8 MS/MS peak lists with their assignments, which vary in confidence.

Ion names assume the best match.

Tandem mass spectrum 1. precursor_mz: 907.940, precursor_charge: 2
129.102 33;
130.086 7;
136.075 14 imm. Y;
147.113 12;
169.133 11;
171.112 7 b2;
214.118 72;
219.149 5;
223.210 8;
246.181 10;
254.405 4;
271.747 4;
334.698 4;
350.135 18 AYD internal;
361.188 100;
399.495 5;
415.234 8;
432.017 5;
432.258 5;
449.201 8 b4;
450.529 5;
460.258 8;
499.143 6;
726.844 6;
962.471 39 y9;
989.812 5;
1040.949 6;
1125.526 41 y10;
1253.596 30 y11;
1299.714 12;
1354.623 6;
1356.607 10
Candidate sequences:
#1 VAYDIQYGC[Carbamidomethyl]VAETVAR (prob. 0.90)
Calculated monoisotopic mass: 1813.8669 Da

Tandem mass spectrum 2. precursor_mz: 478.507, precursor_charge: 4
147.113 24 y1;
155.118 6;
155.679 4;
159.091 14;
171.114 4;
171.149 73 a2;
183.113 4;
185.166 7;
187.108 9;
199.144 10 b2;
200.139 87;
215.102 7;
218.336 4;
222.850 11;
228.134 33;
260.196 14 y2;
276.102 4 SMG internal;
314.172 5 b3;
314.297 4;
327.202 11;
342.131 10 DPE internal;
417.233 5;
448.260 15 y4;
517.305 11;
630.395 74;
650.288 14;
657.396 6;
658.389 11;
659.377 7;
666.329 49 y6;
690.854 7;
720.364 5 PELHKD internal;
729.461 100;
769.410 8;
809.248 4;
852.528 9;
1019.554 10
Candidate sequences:
#1 VVDPELHKDIVSMGMIK (prob. 0.90)
Calculated monoisotopic mass: 1910.0005 Da

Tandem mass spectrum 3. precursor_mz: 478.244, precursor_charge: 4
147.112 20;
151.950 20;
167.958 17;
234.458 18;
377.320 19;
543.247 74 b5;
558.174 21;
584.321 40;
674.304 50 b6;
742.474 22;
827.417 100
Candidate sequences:
#1 ARDAEMIIAQHEEGLAR (prob. 0.60)

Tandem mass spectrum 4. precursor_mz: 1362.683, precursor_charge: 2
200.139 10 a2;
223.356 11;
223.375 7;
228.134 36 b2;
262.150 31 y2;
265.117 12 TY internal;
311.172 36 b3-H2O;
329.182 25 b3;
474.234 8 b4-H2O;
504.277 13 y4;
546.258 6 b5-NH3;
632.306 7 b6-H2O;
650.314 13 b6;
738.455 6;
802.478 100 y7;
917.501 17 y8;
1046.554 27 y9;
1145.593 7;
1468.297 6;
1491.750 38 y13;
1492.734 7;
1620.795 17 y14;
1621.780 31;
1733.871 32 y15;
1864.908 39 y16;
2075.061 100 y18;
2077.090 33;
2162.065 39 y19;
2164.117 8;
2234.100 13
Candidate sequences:
#1 NLTYASPIMLEC[Carbamidomethyl]SVVEDGKILESR (prob. 0.99)
Calculated monoisotopic mass: 2723.3510 Da

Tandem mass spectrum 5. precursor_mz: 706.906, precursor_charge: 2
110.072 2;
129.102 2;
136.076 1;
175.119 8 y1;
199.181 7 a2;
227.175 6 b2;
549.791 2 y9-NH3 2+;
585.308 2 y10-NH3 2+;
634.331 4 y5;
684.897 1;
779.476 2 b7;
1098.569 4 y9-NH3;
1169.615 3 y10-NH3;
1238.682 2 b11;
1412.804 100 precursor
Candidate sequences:
#1 IIAPIRDMNLTR (prob. 0.90)
Calculated monoisotopic mass: 1411.7970 Da

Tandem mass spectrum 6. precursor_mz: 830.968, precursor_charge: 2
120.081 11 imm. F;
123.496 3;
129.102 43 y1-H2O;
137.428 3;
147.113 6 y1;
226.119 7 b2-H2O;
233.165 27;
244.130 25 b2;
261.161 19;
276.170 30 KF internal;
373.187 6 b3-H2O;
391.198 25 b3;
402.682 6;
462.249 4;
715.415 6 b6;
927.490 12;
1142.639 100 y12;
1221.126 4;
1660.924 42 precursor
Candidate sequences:
#1 DKFKPVSEVTAAAGLK (prob. 0.90)
Calculated monoisotopic mass: 1659.9196 Da

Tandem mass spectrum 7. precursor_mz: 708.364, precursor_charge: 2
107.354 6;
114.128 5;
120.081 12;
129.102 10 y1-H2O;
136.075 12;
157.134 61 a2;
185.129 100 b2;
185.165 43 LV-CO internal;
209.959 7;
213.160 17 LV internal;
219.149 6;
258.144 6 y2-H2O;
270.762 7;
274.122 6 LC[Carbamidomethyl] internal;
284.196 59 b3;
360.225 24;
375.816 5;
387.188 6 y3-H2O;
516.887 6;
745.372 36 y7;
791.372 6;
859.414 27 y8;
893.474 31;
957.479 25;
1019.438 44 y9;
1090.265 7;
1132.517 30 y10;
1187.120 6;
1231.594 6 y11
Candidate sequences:
#1 ALVLC[Carbamidomethyl]NPTAAEEK (prob. 0.90)
Calculated monoisotopic mass: 1414.7126 Da

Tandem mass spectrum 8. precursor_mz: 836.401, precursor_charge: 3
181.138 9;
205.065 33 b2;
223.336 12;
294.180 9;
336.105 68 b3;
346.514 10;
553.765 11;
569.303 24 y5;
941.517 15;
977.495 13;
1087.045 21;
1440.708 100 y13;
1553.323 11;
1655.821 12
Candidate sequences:
#1 M[Oxidation]GMYGALIVDPKDDSNSKPEPAR (prob. 0.55)
#2 MGM[Oxidation]YGALIVDPKDDSNSKPEPAR (prob. 0.05)

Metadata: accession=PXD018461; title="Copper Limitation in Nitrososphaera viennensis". This sample is of Nitrososphaera viennensis EN76 origin. For digestion, trypsin was used. MS/MS acquired on Q Exactive Plus. Multiply charged fragments may be listed at their singly charged m/z, since the data were charge-deconvoluted.